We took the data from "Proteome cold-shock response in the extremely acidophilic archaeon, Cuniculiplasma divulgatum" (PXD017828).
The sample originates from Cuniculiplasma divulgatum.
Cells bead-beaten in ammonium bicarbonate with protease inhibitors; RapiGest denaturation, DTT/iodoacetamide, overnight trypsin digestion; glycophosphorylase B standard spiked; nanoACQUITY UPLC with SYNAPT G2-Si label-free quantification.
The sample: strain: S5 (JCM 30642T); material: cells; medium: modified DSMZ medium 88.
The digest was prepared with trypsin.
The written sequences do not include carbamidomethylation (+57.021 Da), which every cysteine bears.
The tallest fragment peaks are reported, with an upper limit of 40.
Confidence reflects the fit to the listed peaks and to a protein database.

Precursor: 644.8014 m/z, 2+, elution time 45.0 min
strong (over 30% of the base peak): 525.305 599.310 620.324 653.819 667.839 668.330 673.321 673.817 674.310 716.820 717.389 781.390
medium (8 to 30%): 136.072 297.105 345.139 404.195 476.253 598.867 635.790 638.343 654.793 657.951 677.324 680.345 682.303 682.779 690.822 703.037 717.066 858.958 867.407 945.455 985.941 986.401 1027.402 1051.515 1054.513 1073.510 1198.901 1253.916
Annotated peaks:
  404.20 y3 +CPK
  680.35 y5 +YI
  781.39 y6 +T
  1073.51 y8 +EY
  345.14 b3 +TNE
  1027.40 b8-H2O
  635.79 parent-H2O++
Suggested sequence: TNEYTYICPK (highly likely, 90%)
Modifications: only the fixed ones | Chemical formula: C57H85N13O19S | Theoretical neutral mass: 1287.5805 Da | Precursor mass error: +6.0 ppm | Share of listed intensity explained: 12% | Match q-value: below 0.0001 | Protein: CBS domain protein (CPM_0356, A0A1N5SXC1) | Taxon: Cuniculiplasma divulgatum | Observed mass: 1287.588 Da